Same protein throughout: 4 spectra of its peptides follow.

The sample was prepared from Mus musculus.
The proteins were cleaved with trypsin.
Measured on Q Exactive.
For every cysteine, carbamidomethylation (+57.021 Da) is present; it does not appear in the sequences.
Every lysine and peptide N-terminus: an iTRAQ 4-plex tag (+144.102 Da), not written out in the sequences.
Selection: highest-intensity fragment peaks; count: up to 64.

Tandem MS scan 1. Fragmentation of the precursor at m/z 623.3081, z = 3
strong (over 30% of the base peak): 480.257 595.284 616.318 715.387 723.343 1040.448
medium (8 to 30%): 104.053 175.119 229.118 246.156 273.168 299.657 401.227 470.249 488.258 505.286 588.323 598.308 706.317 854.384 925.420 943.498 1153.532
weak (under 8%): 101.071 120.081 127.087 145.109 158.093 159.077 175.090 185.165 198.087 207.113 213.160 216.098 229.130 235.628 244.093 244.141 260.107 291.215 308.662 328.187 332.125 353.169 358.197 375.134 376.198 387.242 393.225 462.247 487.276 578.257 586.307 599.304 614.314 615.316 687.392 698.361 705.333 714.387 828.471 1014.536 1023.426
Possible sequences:
1. QQSQVLDAMQDSFAR (very high)
Identified fragments: 101.07 immonium Q | 104.05 immonium M | 120.08 immonium F | 145.11 whole tag | 158.09 y1-NH3 | 175.12 y1 | 185.17 internal VL-CO | 198.09 internal QS-H2O | 213.16 internal VL | 216.10 internal QS | 229.12 internal LD | 229.13 y2-NH3 | 244.09 internal QD | 246.16 y2 | 260.11 internal MQ | 273.17 b1 | 328.19 internal VLD | 353.17 y6-H2O²⁺ | 375.13 internal MQD | 376.20 y3-NH3 | 393.23 y3 | 401.23 b2 | 462.25 y4-H2O | 470.25 b3-H2O | 480.26 y4 | 488.26 b3 | 578.26 y5-NH3 | 588.32 a4 | 595.28 y5 | 598.31 b4-H2O | 616.32 b4 | 687.39 a5 | 698.36 b5-NH3 | 705.33 y6-H2O | 706.32 y6-NH3 | 715.39 b5 | 723.34 y6 | 828.47 b6 | 854.38 y7 | 925.42 y8 | 943.50 b7 | 1014.54 b8 | 1023.43 y9-NH3 | 1040.45 y9 | 1153.53 y10

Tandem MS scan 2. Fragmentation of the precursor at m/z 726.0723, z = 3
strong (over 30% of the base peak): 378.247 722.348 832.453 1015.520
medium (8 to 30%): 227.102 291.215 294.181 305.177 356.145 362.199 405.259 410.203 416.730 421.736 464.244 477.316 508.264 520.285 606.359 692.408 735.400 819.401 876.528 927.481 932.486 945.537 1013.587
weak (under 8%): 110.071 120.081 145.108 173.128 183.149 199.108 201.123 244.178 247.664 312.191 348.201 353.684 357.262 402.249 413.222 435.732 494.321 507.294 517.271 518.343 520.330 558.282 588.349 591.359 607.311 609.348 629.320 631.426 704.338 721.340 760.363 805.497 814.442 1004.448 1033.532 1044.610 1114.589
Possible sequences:
1. LFDSDPITVVLPEEVSK (very high)
Identified fragments: 120.08 immonium F | 145.11 whole tag | 173.13 internal TV-CO | 199.11 internal PE-CO | 201.12 internal TV | 227.10 internal PE | 291.22 y1 | 294.18 internal PIT-H2O | 312.19 internal PIT | 356.15 internal PEE | 378.25 y2 | 405.26 b2 | 416.73 y6²⁺ | 477.32 y3 | 520.29 b3 | 588.35 y4-H2O | 606.36 y4 | 704.34 b5-H2O | 722.35 b5 | 735.40 y5 | 814.44 y6-H2O | 819.40 b6 | 832.45 y6 | 932.49 b7 | 945.54 y7 | 1015.52 b8-H2O | 1033.53 b8 | 1044.61 y8 | 1114.59 b9-H2O

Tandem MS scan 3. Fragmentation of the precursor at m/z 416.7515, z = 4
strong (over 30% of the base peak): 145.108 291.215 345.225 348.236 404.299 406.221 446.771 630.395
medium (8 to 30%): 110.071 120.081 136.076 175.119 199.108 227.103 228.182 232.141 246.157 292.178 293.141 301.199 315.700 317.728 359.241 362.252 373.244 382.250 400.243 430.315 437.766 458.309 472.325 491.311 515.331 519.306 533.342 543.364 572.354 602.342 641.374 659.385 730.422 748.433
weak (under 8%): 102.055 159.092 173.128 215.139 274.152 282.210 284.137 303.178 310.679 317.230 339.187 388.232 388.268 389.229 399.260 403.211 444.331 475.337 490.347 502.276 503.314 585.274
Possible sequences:
1. SLLNSLEEAKK (high)
Identified fragments: 102.06 immonium E | 145.11 whole tag | 232.14 b1 | 282.21 y2²⁺ | 291.22 y1 | 317.23 a2 | 317.73 y3²⁺ | 345.23 b2 | 373.24 y4-H2O²⁺ | 382.25 y4²⁺ | 430.32 a3 | 437.77 y5-H2O²⁺ | 446.77 y5²⁺ | 458.31 b3 | 503.31 y6²⁺ | 572.35 b4 | 641.37 b5-H2O | 659.39 b5

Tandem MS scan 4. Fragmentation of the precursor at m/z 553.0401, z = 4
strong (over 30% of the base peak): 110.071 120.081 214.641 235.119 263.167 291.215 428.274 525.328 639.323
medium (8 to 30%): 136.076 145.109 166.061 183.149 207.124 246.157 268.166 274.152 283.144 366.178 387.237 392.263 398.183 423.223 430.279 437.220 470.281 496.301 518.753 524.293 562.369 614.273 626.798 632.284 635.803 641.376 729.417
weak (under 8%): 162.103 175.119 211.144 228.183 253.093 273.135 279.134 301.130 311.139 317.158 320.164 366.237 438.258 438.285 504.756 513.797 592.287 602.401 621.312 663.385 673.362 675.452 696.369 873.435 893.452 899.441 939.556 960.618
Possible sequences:
1. ELHDPHYFSPIGFPHK (very high)
Identified fragments: 110.07 immonium H | 120.08 immonium F | 136.08 immonium Y | 145.11 whole tag | 183.15 internal PI-CO | 207.12 internal PH-CO | 211.14 internal PI | 214.64 y2²⁺ | 235.12 internal PH | 246.16 a1 | 253.09 internal HD | 263.17 y3²⁺ | 268.17 internal PIG | 273.14 internal HY-CO | 274.15 b1 | 283.14 internal YF-CO | 291.22 y1 | 301.13 internal HY | 311.14 internal YF | 320.16 b4²⁺ | 366.18 internal LHD | 387.24 b2 | 398.18 internal PHY | 428.27 y2 | 437.22 b6²⁺ | 470.28 y7²⁺ | 496.30 a3 | 513.80 y8²⁺ | 518.75 b7²⁺ | 524.29 b3 | 525.33 y3 | 592.29 b8²⁺ | 621.31 b4-H2O | 626.80 b9-H2O²⁺ | 632.28 internal PHYFS | 635.80 b9²⁺ | 639.32 b4 | 729.42 y5 | 873.44 b6 | 939.56 y7

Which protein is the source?
Clusterin (Clu, Q06890).

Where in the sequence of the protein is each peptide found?
SLLNSLEEAKK (68-78), QQSQVLDAMQDSFAR (167-181), ELHDPHYFSPIGFPHK (198-213), LFDSDPITVVLPEEVSK (408-424).

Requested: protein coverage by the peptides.
59 of 448 amino acid residues (13%).